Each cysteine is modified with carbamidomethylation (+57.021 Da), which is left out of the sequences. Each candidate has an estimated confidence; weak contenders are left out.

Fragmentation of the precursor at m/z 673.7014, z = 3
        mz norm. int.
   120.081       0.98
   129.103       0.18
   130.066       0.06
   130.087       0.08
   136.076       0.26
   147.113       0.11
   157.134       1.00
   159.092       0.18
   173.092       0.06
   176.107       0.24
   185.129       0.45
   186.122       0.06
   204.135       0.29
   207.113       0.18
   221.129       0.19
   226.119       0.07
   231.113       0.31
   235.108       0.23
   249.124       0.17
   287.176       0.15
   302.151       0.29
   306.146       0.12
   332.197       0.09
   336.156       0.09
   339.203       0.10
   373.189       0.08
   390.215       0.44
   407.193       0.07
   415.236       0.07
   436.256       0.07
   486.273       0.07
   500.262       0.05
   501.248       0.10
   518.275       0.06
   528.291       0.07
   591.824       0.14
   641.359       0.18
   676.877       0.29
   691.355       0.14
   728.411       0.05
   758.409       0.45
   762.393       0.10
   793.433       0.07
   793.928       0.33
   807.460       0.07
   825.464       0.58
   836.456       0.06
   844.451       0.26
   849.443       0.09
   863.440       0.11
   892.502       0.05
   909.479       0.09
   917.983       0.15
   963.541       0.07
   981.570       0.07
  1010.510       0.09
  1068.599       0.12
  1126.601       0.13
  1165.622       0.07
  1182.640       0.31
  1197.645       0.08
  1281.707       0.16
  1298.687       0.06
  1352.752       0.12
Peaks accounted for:
- 147.113: y1
- 204.135: y2
- 390.215: y3
- 518.275: y4
- 728.411: y6
- 825.464: y7
- 981.570: y8
- 1068.599: y9
- 1182.640: y10
- 591.824: y10^2
- 1281.707: y11
- 641.359: y11^2
- 1352.752: y12
- 676.877: y12^2
- 758.409: y13^2
- 793.928: y14^2
- 844.451: y15^2
- 917.983: y16^2
- 185.129: b2
- 332.197: b3
- 129.103: y1-18
- 130.087: y1-17
- 373.189: y3-17
- 500.262: y4-18
- 501.248: y4-17
- 1165.622: y10-17
- 909.479: y16-17^2
- 415.236: b4-18
- 486.273: b5-18
- 157.134: a2
- 173.092: TA internal
- 207.113: AY-28 internal
- 221.129: FT-28 internal
- 231.113: FT-18 internal
- 235.108: AY internal
- 249.124: FT internal
- 306.146: AYA internal
- 336.156: TAY internal
- 339.203: PLQ internal
- 407.193: TAYA internal
- 436.256: PPLQ internal
- 120.081: imm(F)
- 136.076: imm(Y)
- 159.092: imm(W)
Candidate: ALFTAYAVNSRPPLQWGK - near certain
Theoretical neutral mass: 2018.0738 Da
Mass error: +4.3 ppm
Intensity explained: 82%
Source protein: ADP-ribosylhydrolase ARH1 (ADPRH, P54922)
Measured neutral mass: 2018.082 Da
Order taken from the database: A1-L2, P13-L14

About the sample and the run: The material is from Homo sapiens. How were the ions fragmented? By HCD.